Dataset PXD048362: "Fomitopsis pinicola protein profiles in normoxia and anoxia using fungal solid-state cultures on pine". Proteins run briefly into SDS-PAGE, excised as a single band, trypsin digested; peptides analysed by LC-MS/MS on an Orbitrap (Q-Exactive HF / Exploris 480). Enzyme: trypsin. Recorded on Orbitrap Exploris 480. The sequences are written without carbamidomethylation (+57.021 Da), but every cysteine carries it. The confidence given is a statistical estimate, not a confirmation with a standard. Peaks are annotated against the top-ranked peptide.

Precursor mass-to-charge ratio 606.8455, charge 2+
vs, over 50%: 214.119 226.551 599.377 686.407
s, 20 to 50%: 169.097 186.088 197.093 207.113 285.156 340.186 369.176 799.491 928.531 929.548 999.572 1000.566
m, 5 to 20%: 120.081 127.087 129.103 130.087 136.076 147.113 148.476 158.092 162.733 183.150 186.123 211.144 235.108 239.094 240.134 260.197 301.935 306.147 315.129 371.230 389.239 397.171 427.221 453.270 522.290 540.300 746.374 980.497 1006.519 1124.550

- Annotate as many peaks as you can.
  y1-H2O 129.10, y1-NH3 130.09, y1 147.11, internal NA-CO 158.09, internal PL-CO 183.15, internal NA 186.09, a2 186.12, b2-NH3 197.09, internal PL 211.14, b2 214.12, y2 260.20, b3 285.16, internal NAE 315.13, internal PLE 340.19, y3-H2O 371.23, y3 389.24, b4-NH3 397.17, internal ELSP 427.22, internal PLEL 453.27, y5 599.38, y6 686.41, y7 799.49, y8 928.53, y9 999.57

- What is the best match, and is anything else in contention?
  VNAELSPLELK
Reliability: 0.99
Could also be: n/a

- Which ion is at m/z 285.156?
  Peak at m/z 285.156, assigned b3: the first 3 residues (VNA), charge 1+.

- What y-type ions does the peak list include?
  y1, y2, y3, y5, y6, y7, y8 and y9.

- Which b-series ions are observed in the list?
  b2 and b3.